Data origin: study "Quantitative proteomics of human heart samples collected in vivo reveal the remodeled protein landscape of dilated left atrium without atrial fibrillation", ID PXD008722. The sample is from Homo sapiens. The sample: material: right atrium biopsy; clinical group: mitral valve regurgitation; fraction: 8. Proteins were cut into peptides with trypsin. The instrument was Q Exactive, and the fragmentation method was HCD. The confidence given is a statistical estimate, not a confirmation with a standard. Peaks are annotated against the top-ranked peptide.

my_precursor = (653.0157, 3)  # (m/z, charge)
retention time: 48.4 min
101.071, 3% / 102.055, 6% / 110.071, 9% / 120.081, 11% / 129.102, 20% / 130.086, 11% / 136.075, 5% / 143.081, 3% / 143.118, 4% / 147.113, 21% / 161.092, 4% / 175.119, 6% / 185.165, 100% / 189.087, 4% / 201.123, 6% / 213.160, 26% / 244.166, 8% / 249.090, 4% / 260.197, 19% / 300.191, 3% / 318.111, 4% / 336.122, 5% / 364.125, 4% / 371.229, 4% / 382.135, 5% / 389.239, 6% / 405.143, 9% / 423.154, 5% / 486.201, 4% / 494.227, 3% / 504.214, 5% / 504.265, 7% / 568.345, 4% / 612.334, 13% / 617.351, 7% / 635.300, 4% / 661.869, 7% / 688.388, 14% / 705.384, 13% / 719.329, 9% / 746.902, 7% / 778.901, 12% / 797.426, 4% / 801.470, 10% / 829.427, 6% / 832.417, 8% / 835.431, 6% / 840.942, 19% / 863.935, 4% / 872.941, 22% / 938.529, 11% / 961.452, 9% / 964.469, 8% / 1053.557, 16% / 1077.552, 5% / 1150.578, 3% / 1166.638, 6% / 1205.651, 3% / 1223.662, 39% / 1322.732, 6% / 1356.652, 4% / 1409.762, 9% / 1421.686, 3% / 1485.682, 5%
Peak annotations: 147.113 [y1]; 260.197 [y2]; 389.239 [y3]; 504.265 [y4]; 617.351 [y5]; 688.388 [y6]; 801.470 [y7]; 938.529 [y8]; 1053.557 [y9]; 1166.638 [y10]; 1223.662 [y11]; 612.334 [y11(2+)]; 1322.732 [y12]; 661.869 [y12(2+)]; 1409.762 [y13]; 705.384 [y13(2+)]; 778.901 [y14(2+)]; 829.427 [y15(2+)]; 872.941 [y16(2+)]; 213.160 [b2]; 300.191 [b3]; 635.300 [b6]; 129.102 [y1-H2O]; 130.086 [y1-NH3]; 371.229 [y3-H2O]; 1205.651 [y11-H2O]; 746.902 [y14-CH4SO(2+)]; 797.426 [y15-CH4SO(2+)]; 840.942 [y16-CH4SO(2+)]; 863.935 [y16-H2O(2+)]; 185.165 [a2]; 161.092 [int(ST-CO)]; 189.087 [int(ST)]; 201.123 [int(IS)]; 249.090 [int(TM[Oxidation])]; 318.111 [int(STM[Oxidation]-H2O)]; 336.122 [int(STM[Oxidation])]; 423.154 [int(STM[Oxidation]S)]; 102.055 [imm. E]; 110.071 [imm. H]
Top hit: VISTM[Oxidation]SVGIDHLALDEIK [99%]
Modifications: oxidation on M5; Molecular formula: C85H145N21O29S; Precursor error: +0.8 ppm; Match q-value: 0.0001; Protein match: Glyoxylate reductase/hydroxypyruvate reductase (GRHPR, Q9UBQ7)